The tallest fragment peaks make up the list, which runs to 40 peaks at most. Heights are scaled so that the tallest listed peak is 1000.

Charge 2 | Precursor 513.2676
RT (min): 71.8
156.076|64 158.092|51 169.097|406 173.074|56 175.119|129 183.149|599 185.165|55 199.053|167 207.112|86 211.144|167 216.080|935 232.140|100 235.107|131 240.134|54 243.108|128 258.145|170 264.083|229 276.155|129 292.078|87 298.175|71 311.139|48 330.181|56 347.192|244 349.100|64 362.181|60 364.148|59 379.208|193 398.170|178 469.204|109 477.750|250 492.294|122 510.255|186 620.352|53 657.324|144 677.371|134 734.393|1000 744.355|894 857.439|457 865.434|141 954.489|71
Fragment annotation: 276.155 y2 +EK; 347.192 y3 +A; 510.255 y4 +Y; 657.324 y5 +F; 744.355 y6 +S; 857.439 y7 +I; 954.489 y8 +P; 477.750 y8²⁺; 169.097 b2 +AP; 258.145 y2-H2O; 298.175 internal PIS; 364.148 internal YAE; 398.170 internal SFY; 469.204 internal SFYA
Candidates:
- APISFYAEK [0.99]
Modified residues: none; Calculated monoisotopic mass: 1024.5229 Da; Share of listed intensity explained: 41%; Backbone bonds with an ion: 7 of 8; Protein: Uncharacterized protein (SPOA0123, Q5LLA3); Neutral mass: 1024.521 Da
Probably mixed in: C(cam)MGGQIFGR (2+, m/z 513.24): 175.119 y1; 232.140 y2; 292.078 b2; 349.100 b3; 379.208 y3; 492.294 y4; 620.352 y5; 677.371 y6; 734.393 y7; 865.434 y8

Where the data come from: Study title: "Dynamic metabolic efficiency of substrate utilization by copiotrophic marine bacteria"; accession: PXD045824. The study covers Alteromonas macleodii and Ruegeria pomeroyi DSS-3. Protein digestion was performed with trypsin. Instrument of acquisition: Orbitrap Fusion.